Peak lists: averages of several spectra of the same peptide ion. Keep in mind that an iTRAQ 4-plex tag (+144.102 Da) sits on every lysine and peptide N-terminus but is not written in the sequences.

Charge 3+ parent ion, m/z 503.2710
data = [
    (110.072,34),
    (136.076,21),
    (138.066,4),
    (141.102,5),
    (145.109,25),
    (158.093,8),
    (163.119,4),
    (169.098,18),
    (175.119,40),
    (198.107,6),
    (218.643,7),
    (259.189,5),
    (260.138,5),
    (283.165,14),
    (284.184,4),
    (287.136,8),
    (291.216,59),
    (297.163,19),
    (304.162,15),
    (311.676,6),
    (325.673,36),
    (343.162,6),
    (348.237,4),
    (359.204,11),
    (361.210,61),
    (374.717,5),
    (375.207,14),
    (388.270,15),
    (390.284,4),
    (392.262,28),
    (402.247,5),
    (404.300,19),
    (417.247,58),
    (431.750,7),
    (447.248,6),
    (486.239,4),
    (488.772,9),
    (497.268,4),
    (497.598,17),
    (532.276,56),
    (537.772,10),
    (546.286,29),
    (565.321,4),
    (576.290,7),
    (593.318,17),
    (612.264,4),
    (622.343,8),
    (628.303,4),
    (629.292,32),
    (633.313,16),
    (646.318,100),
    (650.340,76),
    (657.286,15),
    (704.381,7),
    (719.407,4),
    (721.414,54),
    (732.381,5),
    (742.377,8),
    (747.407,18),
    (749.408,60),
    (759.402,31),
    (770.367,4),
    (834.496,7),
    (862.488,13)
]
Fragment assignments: y1 at 175.119, y2 at 304.162, y3 at 417.247, y4 at 532.276, y5 at 646.318, y6 at 759.402, b3 at 593.318, b3(2+) at 297.163, b4 at 650.340, b4(2+) at 325.673, b5 at 749.408, b5(2+) at 375.207, b6 at 862.488, b6(2+) at 431.750, b7(2+) at 488.772, b8(2+) at 546.286, y1-17 at 158.093, y2-17 at 287.136, y5-18 at 628.303, y5-17 at 629.292, y6-17 at 742.377, b2-17 at 447.248, b3-17 at 576.290, b4-17 at 633.313, b5-17 at 732.381, b8-17(2+) at 537.772, a3 at 565.321, a4 at 622.343, a5 at 721.414, a6 at 834.496, p-18(3+) at 497.268, p-17(3+) at 497.598, int(LND) at 343.162, imm. Y at 136.076, whole tag at 145.109
Shortlist:
1) RYEGVLNDIER - 99%
Mods: only the fixed ones
Calculated mass: 1506.7912 Da
Matched intensity: 69%
Cleavages seen: 8 of 10

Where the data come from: The sample was prepared from Plasmodium falciparum. Note that fragmentation was by HCD.